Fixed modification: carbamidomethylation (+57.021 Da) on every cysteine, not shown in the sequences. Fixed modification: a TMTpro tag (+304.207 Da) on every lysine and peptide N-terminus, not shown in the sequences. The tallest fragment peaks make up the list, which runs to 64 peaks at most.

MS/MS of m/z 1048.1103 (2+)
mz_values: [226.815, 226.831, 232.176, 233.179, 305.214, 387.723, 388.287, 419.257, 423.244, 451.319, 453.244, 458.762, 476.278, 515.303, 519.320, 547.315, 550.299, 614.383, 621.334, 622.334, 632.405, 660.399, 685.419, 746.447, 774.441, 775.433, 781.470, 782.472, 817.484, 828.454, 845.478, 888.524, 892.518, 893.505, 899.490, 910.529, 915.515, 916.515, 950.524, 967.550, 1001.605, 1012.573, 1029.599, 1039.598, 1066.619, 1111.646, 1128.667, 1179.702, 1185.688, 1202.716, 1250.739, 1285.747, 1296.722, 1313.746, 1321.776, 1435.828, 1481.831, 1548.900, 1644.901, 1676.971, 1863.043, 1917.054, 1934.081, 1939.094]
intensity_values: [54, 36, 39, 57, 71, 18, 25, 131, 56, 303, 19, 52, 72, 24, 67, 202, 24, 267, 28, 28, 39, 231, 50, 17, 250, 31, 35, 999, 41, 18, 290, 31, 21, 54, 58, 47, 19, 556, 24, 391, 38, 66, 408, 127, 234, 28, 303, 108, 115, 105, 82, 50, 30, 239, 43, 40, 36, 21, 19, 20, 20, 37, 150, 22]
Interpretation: NGALNAAIVGQPAYK, 0.99
PTMs: only the fixed ones
Chemical formula: C82[13C]14H157N21[15N]4O26
Error: -1.1 ppm
Explained intensity: 87%
Bonds covered: 14 of 14
Precursor neutral mass: 2094.206 Da
What each peak is: y1 at 451.32, y2 at 614.38, y3 at 685.42, y4 at 782.47, y5 at 910.53, y6 at 967.55, y7 at 1066.62, y8 at 1179.70, y9 at 1250.74, y10 at 1321.78, y11 at 1435.83, y12 at 1548.90, y14 at 1676.97, b1 at 419.26, b2 at 476.28, b3 at 547.32, b4 at 660.40, b5 at 774.44, b6 at 845.48, b7 at 916.52, b8 at 1029.60, b9 at 1128.67, b10 at 1185.69, b11 at 1313.75, b13 at 1481.83, b14 at 1644.90, y5-NH3 at 893.51, y6-NH3 at 950.52, b6-NH3 at 828.45, b7-NH3 at 899.49, b8-NH3 at 1012.57, b9-NH3 at 1111.65, b11-NH3 at 1296.72, a3 at 519.32, a4 at 632.41, a5 at 746.45, a6 at 817.48, a7 at 888.52, a8 at 1001.61, a11 at 1285.75, precursor-NH3++ at 1039.60, whole tag at 305.21

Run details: Digestion was done with trypsin. The instrument was Orbitrap Fusion Lumos.